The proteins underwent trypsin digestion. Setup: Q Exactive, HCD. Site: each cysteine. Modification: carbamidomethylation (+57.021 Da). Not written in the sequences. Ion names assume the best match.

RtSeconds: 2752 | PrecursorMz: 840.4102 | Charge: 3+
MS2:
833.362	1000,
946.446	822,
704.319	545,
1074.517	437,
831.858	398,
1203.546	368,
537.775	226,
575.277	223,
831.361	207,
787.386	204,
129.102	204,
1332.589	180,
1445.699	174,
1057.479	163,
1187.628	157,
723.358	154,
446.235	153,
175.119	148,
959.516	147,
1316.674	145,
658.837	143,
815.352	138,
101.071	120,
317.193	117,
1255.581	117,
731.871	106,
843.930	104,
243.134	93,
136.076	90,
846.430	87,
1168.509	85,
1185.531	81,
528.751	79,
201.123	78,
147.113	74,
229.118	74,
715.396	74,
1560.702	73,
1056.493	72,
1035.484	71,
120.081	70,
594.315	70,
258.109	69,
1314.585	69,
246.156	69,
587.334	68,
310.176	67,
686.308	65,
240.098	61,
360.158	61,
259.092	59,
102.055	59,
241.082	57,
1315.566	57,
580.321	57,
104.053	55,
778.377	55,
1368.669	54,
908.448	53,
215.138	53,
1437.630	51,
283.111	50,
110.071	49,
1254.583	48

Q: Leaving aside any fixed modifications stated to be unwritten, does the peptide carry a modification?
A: No.

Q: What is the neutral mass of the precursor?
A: Multiplying (m/z − 1.00728) by 3 gives a neutral mass of 2518.209 Da.

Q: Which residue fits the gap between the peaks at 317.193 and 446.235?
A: The gap amounts to 129.042; the matching residue is glutamate (E) at residue mass 129.043.

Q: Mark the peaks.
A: y1 +R at 175.119; y2 +A at 246.156; y3 +A at 317.193; y4 +E at 446.235; y5 +E at 575.277; y6 +E at 704.319; y7 +E at 833.362; y8 +L at 946.446; y10 +EQ at 1203.546; y11 +E at 1332.589; y13 +DL at 1560.702; b2^2 +KK at 129.102; b5 +MAQ at 587.334; b6 +Q at 715.396; b7 +M at 846.430; b8 +L at 959.516; b9^2 +D at 537.775; b10 +L at 1187.628; b10^2 at 594.315; b11 +E at 1316.674; b11^2 at 658.837; b12 +E at 1445.699; b12^2 at 723.358; b13^2 +Q at 787.386; b14^2 +L at 843.930; b15^2 +E at 908.448; y6-H2O at 686.308; y7-H2O at 815.352; y9-H2O at 1056.493; y9-NH3 at 1057.479; y9-H2O^2 at 528.751; y10-H2O at 1185.531; y11-H2O at 1314.585; y11-NH3 at 1315.566; b13-H2O^2 at 778.377; int(LD-CO) at 201.123; int(LE-CO) at 215.138; int(LD) at 229.118; int(EQ-H2O) at 240.098; int(EE-H2O) at 241.082; int(LE) at 243.134; int(EQ) at 258.109; int(EE) at 259.092; int(MLD) at 360.158; imm Q at 101.071; imm E at 102.055; imm M at 104.053

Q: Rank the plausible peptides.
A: KKMAQQMLDLEEQLEEEEAAR
Reliability: almost certain, 99%

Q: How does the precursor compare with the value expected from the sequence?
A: +1.8 ppm, based on a calculated m/z of 840.4087.

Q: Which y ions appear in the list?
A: y1, y2, y3, y4, y5, y6, y7, y8, y10, y11 and y13.

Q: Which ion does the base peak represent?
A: Assignment for m/z 833.362: y7, i.e. the last 7 residues (EEEEAAR), charge 1+.